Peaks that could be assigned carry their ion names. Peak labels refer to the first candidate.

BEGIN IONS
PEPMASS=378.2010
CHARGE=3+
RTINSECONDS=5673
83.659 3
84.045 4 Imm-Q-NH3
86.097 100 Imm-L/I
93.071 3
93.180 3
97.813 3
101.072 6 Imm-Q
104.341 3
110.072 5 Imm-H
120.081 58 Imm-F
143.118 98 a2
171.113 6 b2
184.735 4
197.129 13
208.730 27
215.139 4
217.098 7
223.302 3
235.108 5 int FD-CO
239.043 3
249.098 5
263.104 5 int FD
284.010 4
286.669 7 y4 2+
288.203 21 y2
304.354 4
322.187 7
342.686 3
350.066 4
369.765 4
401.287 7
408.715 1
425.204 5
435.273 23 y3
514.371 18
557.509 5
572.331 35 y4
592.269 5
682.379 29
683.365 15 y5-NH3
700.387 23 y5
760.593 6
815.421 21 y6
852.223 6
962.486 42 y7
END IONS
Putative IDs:
1. GLFDQHFRL 0.99
Mods: none; Formula: C53H77N15O13; Calculated mass: 1131.5825 Da; Error: -1.2 ppm; Bonds covered: 6 of 8; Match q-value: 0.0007; Measured neutral mass: 1131.581 Da; Residues whose order the peaks leave open: G1-L2, R8-L9

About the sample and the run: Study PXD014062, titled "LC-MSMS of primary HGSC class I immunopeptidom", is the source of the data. The sample was sourced from Homo sapiens. Experimental condition: material: ovarian tumor tissue; clinical group: high-grade serous ovarian carcinoma; extract: MHC class I immunoprecipitated peptides (W6/32). The peptides were measured without protease digestion. The experiment used Q Exactive HF as its mass spectrometer.